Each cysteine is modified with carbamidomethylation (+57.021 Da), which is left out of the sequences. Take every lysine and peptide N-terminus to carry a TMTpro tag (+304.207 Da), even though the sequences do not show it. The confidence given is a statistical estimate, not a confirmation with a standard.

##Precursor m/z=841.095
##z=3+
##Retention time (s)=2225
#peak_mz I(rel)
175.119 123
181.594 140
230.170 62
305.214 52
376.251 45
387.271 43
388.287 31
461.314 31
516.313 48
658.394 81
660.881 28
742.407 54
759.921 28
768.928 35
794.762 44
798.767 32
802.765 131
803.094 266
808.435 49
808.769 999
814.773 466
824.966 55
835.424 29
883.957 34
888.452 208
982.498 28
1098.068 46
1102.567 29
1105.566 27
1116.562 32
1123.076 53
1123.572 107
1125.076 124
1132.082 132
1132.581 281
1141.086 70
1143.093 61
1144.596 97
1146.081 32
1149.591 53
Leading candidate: RNTCNS(+79.97)TEKPEELVR [very low]; RNT(+79.97)CNSTEKPEELVR [very low]; RNTCNST(+79.97)EKPEELVR [very low]
Neutral mass: 2520.263 Da
Assigned peaks for the first candidate: 175.119 = y1 +R | 387.271 = y3 +LV | 516.313 = y4 +E | 742.407 = y6 +PE | 461.314 = b1 +R | 658.394 = b3-H2O | 808.435 = prec-H3PO4+++ | 835.424 = prec-NH3+++ | 305.214 = cleaved tag

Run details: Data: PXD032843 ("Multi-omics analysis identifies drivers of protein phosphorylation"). Organism(s): Mus musculus. Sample conditions: strain: Collaborative Cross strains (mixed in multiplex); material: heart; treatment: fasted 6 hours; extract: Fe-NTA phosphopeptide enrichment; multiplexed samples: male and female mice of 58 Collaborative Cross strains plus pooled reference. Digested with trypsin. The data were collected using HCD fragmentation.